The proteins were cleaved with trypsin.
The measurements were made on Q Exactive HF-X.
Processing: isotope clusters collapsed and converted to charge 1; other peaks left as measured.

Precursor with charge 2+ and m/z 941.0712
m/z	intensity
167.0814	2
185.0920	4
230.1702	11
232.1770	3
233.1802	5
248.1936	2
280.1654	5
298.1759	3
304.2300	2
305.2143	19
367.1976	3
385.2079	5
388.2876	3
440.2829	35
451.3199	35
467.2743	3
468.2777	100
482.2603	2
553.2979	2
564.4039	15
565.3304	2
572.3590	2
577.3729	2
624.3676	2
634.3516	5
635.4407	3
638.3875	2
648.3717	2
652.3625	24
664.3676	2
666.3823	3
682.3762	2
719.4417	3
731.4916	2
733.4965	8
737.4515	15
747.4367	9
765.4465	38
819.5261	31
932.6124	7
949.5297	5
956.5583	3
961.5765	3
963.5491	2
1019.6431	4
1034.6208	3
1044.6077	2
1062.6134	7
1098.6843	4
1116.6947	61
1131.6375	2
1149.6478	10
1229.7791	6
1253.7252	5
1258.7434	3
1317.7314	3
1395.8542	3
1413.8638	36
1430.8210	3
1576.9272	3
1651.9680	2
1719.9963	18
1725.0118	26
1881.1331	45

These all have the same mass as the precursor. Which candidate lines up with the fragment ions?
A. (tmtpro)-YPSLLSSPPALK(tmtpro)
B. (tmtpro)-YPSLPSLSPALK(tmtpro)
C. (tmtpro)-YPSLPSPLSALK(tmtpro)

The answer is (tmtpro)-YPSLPSLSPALK(tmtpro), option B. Count of matched b and y ions: 13 for A, 18 for B and 15 for C.

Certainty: secure
Explained peaks:
ion	m/z
internal PS-H2O	167.0814
internal PS	185.0920
internal PSL-H2O	280.1654
internal PSL	298.1759
whole tag	305.2143
internal SLPS	385.2079
a1	440.2829
y1	451.3199
b1	468.2777
internal PSLPS	482.2603
internal PSLSPA	553.2979
y2	564.4039
b2	565.3304
a3	624.3676
b3-H2O	634.3516
y3	635.4407
b3	652.3625
a4	737.4515
b4-H2O	747.4367
b4	765.4465
y5	819.5261
y6	932.6124
b6	949.5297
y7	1019.6431
a7	1034.6208
b7-H2O	1044.6077
b7	1062.6134
y8-H2O	1098.6843
y8	1116.6947
b8-H2O	1131.6375
b8	1149.6478
y9	1229.7791
b10	1317.7314
y11-H2O	1395.8542
y11	1413.8638
b11	1430.8210
prec	1881.1331